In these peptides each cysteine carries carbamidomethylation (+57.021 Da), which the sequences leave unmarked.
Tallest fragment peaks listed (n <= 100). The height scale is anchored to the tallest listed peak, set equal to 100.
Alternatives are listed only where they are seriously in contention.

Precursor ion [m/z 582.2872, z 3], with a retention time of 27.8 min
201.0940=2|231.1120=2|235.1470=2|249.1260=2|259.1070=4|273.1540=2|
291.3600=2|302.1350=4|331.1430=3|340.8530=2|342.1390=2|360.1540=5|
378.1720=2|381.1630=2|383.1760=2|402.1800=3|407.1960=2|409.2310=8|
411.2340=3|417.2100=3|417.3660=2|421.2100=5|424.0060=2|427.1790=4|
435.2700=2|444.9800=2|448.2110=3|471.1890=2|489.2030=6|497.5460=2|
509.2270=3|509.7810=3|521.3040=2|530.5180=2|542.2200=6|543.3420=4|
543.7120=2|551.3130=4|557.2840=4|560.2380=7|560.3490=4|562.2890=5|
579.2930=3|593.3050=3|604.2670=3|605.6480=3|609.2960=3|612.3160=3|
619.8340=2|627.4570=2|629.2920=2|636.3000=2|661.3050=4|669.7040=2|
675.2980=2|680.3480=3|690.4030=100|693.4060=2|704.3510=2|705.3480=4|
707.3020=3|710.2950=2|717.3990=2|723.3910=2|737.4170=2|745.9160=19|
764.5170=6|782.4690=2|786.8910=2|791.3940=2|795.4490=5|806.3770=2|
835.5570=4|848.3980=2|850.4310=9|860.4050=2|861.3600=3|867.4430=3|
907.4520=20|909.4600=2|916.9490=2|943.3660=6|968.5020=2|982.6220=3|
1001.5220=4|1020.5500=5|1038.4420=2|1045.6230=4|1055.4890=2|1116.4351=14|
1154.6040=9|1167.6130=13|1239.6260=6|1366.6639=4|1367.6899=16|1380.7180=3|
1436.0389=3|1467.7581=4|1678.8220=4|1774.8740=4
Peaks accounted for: 409.2310 = y3 | 690.4030 = y6 | 850.4310 = y7 | 907.4520 = y8 | 1020.5500 = y9 | 1167.6130 = y10 | 619.8340 = y11^2+ | 1367.6899 = y12 | 378.1720 = b3 | 417.2100 = y7-NH3^2+ | 259.1070 = b2-H2O | 360.1540 = b3-H2O | 489.2030 = b4-H2O | 560.2380 = b5-H2O | 707.3020 = b6-H2O | 249.1260 = a2 | 302.1350 = internal TEA | 331.1430 = internal LGC
Shortlist:
- EFTEAFLGCPAIHPR - secure, 99%
Chemical formula: C79H117N21O22S | Theoretical neutral mass: 1743.8403 Da | Share of listed intensity explained: 44% | Source protein: N-acetylmuramoyl-L-alanine amidase (PGLYRP2, Q96PD5) | Position in protein: 371-385 | Order not fixed by the main ion series: E1-T3, P10-I12, H13-R15

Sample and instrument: Sample organism: Homo sapiens. Proteins were subjected to digestion with trypsin. Instrument: maXis.